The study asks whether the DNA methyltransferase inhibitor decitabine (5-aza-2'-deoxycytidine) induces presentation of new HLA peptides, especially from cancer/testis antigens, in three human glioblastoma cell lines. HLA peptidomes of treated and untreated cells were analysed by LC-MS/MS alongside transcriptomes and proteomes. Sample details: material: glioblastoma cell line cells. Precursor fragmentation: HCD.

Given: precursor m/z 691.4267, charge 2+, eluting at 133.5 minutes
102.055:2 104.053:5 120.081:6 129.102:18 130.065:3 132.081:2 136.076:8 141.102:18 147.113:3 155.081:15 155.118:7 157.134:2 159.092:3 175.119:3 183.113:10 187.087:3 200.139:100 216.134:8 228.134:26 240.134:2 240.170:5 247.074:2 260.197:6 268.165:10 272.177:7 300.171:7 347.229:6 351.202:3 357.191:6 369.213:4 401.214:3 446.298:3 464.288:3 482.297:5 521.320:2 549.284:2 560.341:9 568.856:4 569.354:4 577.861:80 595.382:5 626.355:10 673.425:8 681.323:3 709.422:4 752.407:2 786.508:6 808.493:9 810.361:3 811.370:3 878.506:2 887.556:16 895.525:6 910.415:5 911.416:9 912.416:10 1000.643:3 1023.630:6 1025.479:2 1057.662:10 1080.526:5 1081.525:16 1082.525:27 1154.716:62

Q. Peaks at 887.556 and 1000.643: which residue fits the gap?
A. Difference 113.087, in line with leucine or isoleucine (L/I) (residue mass 113.084).

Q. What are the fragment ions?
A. 155.081: internal PG; 200.139: a2; 216.134: internal SK; 228.134: b2; 260.197: y2; 268.165: internal IPG; 347.229: y3; 369.213: internal PGIT; 446.298: y4; 482.297: internal PGITL; 560.341: y5; 568.856: y11-H2O²⁺; 569.354: y11-H2O²⁺ 13C; 577.861: y11²⁺; 595.382: internal PGITLL; 673.425: y6; 709.422: b7; 786.508: y7; 887.556: y8; 1000.643: y9; 1057.662: y10; 1154.716: y11

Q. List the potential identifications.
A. NIPGITLLNVSKL - secure

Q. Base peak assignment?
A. The peak at m/z 200.139 is a2: the first 2 residues (NI), charge 1+, minus CO.